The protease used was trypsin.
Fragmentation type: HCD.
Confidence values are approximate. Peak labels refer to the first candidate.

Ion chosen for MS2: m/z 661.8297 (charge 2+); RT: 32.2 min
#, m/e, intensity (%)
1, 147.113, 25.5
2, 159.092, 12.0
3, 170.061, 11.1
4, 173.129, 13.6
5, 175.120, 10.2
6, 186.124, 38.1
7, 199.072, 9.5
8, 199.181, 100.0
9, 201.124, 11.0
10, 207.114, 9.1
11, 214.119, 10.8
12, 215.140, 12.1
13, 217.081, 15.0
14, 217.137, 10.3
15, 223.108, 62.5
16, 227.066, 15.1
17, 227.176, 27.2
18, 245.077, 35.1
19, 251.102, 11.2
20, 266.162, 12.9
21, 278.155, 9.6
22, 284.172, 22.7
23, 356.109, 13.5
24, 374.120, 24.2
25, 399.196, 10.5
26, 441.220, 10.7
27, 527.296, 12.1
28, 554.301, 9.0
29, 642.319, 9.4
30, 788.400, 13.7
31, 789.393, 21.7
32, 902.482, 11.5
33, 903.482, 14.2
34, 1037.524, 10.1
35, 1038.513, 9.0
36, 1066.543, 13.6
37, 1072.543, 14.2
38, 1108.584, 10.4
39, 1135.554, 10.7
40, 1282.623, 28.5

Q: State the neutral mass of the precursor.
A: Evaluating 2 × (m/z − 1.00728) gives 1321.645 Da.

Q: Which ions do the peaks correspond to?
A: 147.11 y1 +K, 278.16 y2 +M, 441.22 y3 +Y, 554.30 y4 +L, 788.40 y6 +AY, 1072.54 y9 +GNL, 251.10 b2 +SY, 223.11 a2

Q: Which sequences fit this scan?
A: SYGNLAYLYMK
How sure: 99%

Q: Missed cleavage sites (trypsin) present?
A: Missed cleavages: none.